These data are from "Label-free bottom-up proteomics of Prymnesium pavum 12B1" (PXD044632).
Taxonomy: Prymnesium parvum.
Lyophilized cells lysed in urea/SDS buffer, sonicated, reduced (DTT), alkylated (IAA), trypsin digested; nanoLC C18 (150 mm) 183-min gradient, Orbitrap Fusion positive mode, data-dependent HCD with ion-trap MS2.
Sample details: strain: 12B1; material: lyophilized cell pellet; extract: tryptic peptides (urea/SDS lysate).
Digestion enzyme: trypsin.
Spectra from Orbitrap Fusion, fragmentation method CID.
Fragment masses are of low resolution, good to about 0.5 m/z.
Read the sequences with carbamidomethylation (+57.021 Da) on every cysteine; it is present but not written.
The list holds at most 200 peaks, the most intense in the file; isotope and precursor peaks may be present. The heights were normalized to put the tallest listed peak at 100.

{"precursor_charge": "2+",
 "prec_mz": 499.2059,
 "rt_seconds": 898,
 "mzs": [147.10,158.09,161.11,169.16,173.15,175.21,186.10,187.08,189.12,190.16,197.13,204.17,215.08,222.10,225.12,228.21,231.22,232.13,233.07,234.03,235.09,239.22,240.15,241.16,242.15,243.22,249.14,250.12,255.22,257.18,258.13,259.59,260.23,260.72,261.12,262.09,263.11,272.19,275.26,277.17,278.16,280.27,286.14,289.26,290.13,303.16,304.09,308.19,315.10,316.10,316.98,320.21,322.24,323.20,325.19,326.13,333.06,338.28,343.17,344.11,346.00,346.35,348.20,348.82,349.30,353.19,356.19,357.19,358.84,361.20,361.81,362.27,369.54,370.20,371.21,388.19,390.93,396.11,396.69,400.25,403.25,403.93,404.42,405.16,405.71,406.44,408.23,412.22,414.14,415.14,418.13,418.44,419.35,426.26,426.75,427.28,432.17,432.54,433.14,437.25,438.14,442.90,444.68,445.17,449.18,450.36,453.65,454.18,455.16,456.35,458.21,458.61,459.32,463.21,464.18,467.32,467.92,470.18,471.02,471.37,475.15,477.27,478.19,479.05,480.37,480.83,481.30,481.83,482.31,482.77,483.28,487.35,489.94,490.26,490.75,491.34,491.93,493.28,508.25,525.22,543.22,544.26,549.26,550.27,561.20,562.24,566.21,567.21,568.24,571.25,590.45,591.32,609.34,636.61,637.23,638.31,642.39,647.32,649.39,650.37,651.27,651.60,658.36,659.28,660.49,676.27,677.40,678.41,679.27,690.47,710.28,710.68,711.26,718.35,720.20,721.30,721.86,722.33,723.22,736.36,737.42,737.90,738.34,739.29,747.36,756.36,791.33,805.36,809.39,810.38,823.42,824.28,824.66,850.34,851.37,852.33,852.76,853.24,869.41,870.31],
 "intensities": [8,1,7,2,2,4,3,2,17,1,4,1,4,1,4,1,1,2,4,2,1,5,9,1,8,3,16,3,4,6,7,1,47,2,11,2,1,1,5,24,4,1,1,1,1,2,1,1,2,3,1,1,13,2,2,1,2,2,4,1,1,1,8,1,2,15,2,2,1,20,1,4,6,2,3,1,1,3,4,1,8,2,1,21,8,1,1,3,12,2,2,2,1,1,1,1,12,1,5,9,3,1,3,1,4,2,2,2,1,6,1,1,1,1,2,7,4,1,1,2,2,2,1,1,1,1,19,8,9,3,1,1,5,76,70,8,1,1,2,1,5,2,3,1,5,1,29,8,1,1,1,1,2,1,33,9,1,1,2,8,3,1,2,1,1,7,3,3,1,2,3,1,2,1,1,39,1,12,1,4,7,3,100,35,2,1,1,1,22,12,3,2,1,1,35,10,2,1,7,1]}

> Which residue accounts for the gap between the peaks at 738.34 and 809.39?
They sit 71.05 apart, and that matches alanine (A) (residue mass 71.04).

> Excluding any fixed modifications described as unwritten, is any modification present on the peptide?
Yes, report oxidation on M8.

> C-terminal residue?
Arginine (R).

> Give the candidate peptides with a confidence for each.
- GMATAEDM[+15.9949]R - 0.99

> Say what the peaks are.
- a2, 161.11
- y1, 175.21
- b2, 189.12
- b3-H2O, 242.15
- b3, 260.23
- y2, 322.24
- b4-H2O, 343.17
- b4, 361.20
- y7²⁺, 405.16
- b5-H2O, 414.14
- b5-H2O 13C, 415.14
- b5, 432.17
- y3, 437.25
- y3 13C, 438.14
- prec-H2O²⁺, 490.26
- b6-H2O, 543.22
- b6-H2O 13C, 544.26
- y4-NH3, 549.26
- y4-NH3 13C, 550.27
- b6, 561.20
- b6 13C, 562.24
- y4, 566.21
- y4 13C, 567.21
- y5, 637.23
- y5 13C, 638.31
- b7, 676.27
- b7 13C, 677.40
- y6-NH3, 721.30
- y6, 738.34
- y6 13C, 739.29
- y7, 809.39
- y7 13C, 810.38
- b8, 823.42

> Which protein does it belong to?
Calreticulin (AB1Y20_008697, A0AB34IS83), residues 61 to 69.